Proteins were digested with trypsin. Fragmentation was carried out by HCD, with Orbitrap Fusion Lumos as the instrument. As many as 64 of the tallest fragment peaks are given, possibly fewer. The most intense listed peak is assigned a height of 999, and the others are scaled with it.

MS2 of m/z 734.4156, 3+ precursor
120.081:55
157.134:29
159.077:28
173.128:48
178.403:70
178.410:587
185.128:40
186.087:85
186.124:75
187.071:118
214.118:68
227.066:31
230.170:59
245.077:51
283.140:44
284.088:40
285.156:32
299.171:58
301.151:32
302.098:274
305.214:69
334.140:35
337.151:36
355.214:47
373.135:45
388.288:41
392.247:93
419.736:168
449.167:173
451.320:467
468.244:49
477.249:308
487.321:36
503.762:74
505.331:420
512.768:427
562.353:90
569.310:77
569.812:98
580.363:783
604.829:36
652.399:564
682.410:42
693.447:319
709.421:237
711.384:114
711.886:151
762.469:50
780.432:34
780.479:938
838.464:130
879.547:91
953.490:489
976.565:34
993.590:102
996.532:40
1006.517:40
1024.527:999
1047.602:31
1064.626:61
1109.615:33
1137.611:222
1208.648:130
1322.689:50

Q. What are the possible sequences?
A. [TMTpro]-SIFGEDALANVSIEK[TMTpro]
ID confidence: 99%

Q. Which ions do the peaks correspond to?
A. immonium F 120.08, AL-CO internal 157.13, GE-CO internal 159.08, AL internal 185.13, AN internal 186.09, NV-CO internal 186.12, GE internal 187.07, NV internal 214.12, ED-H2O internal 227.07, ED internal 245.08, NVS-H2O internal 283.14, GED-H2O internal 284.09, ANV internal 285.16, LAN internal 299.17, NVS internal 301.15, GED internal 302.10, tag ion 305.21, FGE internal 334.14, GEDA internal 373.14, b1 392.25, FGED internal 449.17, y1 451.32, b2-H2O 487.32, b2 505.33, y2-H2O 562.35, y2 580.36, b3 652.40, y3 693.45, b4 709.42, y4-H2O 762.47, y4 780.48, b5 838.46, y5 879.55, b6 953.49, y6-NH3 976.57, y6 993.59, a7 996.53, b7-H2O 1006.52, b7 1024.53, y7-NH3 1047.60, y7 1064.63, a8 1109.62, b8 1137.61, b9 1208.65, b10 1322.69

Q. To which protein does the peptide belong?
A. Coatomer subunit beta (COPB1, P53618), residues 899 to 913.